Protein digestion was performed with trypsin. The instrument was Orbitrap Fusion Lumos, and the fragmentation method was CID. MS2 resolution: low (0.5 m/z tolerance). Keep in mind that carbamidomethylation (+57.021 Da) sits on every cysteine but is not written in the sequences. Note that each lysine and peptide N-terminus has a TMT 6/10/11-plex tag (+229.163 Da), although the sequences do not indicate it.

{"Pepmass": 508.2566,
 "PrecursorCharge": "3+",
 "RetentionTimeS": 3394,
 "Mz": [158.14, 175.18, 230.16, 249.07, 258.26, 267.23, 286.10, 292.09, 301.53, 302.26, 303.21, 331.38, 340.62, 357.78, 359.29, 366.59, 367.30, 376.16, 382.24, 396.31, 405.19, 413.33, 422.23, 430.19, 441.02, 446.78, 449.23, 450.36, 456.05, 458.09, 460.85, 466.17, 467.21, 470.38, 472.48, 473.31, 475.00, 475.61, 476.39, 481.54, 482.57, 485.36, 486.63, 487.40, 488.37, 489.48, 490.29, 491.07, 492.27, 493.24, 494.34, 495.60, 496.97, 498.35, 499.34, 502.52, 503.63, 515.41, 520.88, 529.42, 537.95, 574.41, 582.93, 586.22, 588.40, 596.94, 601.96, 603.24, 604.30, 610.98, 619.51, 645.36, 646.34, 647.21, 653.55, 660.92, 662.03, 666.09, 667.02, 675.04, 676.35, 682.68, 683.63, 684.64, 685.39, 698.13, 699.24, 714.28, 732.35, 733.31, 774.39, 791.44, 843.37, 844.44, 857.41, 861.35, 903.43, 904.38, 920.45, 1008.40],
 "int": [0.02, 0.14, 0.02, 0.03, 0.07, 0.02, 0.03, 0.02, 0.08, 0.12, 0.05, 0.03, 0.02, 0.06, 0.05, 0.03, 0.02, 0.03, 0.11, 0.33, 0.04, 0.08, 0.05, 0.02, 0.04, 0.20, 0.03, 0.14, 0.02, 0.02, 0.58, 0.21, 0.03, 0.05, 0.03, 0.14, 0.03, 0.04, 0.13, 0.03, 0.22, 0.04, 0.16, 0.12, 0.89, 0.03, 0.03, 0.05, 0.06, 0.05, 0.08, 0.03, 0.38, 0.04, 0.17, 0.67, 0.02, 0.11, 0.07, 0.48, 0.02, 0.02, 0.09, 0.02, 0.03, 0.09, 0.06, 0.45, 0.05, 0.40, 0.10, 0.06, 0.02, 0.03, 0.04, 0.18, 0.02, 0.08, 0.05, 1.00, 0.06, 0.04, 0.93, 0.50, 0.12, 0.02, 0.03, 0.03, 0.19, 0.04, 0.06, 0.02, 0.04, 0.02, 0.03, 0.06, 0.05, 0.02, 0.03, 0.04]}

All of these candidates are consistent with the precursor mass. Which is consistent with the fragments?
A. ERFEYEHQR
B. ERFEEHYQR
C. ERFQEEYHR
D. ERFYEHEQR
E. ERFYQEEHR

Choice B, ERFEEHYQR. b and y ion matches: 16 for A, 22 for B, 15 for C, 14 for D and 14 for E.

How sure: 0.99
Peaks accounted for:
  175.18 y1
  302.26 y4(2+)
  359.29 b1
  396.31 b4(2+)
  450.36 b8(3+)
  460.85 b5(2+)
  466.17 y3
  467.21 y3 M+1
  502.52 precursor-H2O(3+)
  515.41 b2
  529.42 b6(2+)
  582.93 y8(2+)
  603.24 y4
  604.30 y4 M+1
  610.98 b7(2+)
  675.04 b8(2+)
  732.35 y5
  733.31 y5 M+1
  791.44 b4
  861.35 y6
  920.45 b5
  1008.40 y7